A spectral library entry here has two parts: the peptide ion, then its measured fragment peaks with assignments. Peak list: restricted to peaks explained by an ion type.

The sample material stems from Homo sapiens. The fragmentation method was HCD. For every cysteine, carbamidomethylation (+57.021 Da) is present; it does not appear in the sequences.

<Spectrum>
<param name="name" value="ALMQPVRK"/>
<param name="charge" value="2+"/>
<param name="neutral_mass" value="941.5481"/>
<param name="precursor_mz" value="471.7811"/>
<moz>129.103 147.113 157.134 169.134 185.129 197.129 217.137 232.112 245.132 250.172 260.107 286.188 298.156 303.214 305.689 316.169 353.230 373.192 379.721 402.282 436.263 444.227 481.287 499.337 610.370 627.394 741.408 758.434 871.518</moz>
<rel_int>2 1 45 5 30 1 4 1 2 1 20 3 2 4 7 5 4 1 11 3 4 1 2 100 9 36 6 54 1</rel_int>
<annotation>"y1-H2O" "y1" "a2" "PV-CO internal" "b2" "PV internal" "LM-CO internal" "MQ-CO internal" "LM internal" "y4++" "MQ internal" "y2-NH3" "b3-H2O" "y2" "y5-NH3++" "b3" "PVR internal" "LMQ internal" "y6++" "y3" "y7++" "b4" "QPVR internal" "y4" "y5-NH3" "y5" "y6-NH3" "y6" "y7"</annotation>
</Spectrum>
Confidence in the match: 0.99

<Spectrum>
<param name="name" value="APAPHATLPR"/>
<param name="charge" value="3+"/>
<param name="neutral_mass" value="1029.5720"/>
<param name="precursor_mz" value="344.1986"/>
<moz>86.097 110.072 141.102 169.097 175.119 207.124 209.104 235.119 237.626 254.162 255.145 272.172 306.156 320.519 338.698 347.703 385.256 387.226 396.230 403.208 422.743 431.749 480.275 486.304 557.342 694.400 791.451</moz>
<rel_int>79 13 52 30 16 6 4 24 12 8 4 14 7 79 7 69 13 16 100 10 5 33 23 36 45 12 16</rel_int>
<annotation>"L/I immonium" "H immonium" "a2" "b2" "y1" "PH-CO internal" "HA internal" "PH internal" "b5++" "y2-H2O" "y2-NH3" "y2" "APH internal" "y9+++" "y6-H2O++" "y6++" "y3" "y7-H2O++" "y7++" "PAPH internal" "y8-H2O++" "y8++" "y9++" "y4" "y5" "y6" "y7"</annotation>
</Spectrum>
Confidence in the match: 0.99

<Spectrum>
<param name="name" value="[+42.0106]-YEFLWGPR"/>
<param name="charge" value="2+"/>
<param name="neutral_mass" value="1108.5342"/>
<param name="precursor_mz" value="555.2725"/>
<moz>120.081 136.076 155.081 159.091 175.119 178.086 233.164 261.159 272.172 307.127 312.165 317.111 329.192 335.123 482.192 498.244 515.271 628.355 775.424 904.462</moz>
<rel_int>32 46 6 5 4 76 7 4 5 46 6 6 38 51 20 6 61 42 100 26</rel_int>
<annotation>"F immonium" "Y immonium" "GP internal" "W immonium" "y1" "a1" "FL-CO internal" "FL internal" "y2" "a2" "y3-NH3" "b2-H2O" "y3" "b2" "b3" "y4-NH3" "y4" "y5" "y6" "y7"</annotation>
</Spectrum>
Confidence in the match: 0.99

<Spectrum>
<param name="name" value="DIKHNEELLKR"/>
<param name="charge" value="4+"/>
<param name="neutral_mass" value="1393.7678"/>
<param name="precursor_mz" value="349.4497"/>
<moz>102.056 110.072 112.087 175.119 201.124 229.119 247.640 265.195 303.214 320.692 320.944 344.947 345.194 345.444 346.862 385.232 389.560 416.299 427.254 451.262 519.789 529.382 583.837 658.426</moz>
<rel_int>18 43 9 41 100 7 7 11 37 45 19 6 23 14 11 7 58 22 12 25 40 13 7 8</rel_int>
<annotation>"E immonium" "H immonium" "R-NH3 immonium" "y1" "a2" "b2" "b4++" "y4++" "y2" "y10++++" "y10++++ isotope" "precursor-H2O++++" "precursor-NH3++++" "precursor-NH3++++ isotope" "y8+++" "y6-H2O++" "y9+++" "y3" "y10+++" "y7++" "y8++" "y4" "y9++" "y5"</annotation>
</Spectrum>
Confidence in the match: 0.99

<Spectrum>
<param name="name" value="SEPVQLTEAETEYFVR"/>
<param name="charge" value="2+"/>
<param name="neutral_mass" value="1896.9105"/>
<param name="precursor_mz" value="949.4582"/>
<moz>136.076 169.134 175.119 183.076 197.129 201.087 214.156 217.083 228.134 242.150 314.134 325.187 438.271 523.254 539.320 541.268 584.322 636.332 654.348 734.354 814.411 832.910 841.426 926.422 943.456 1014.485 1067.484 1143.539 1244.581 1357.663 1468.686</moz>
<rel_int>17 30 10 4 19 26 7 7 5 4 17 71 20 5 6 6 17 6 10 7 28 7 22 23 28 44 8 40 100 69 17</rel_int>
<annotation>"Y immonium" "PV-CO internal" "y1" "EA-H2O internal" "PV internal" "EA internal" "QL-CO internal" "b2" "VQ internal" "QL internal" "b3" "PVQ internal" "PVQL internal" "b5-H2O" "PVQLT internal" "b5" "y4" "b6-H2O" "b6" "y12-H2O++" "y6" "y14-NH3++" "y14++" "y7-NH3" "y7" "y8" "b10-NH3" "y9" "y10" "y11" "y12-NH3"</annotation>
</Spectrum>
Confidence in the match: 0.99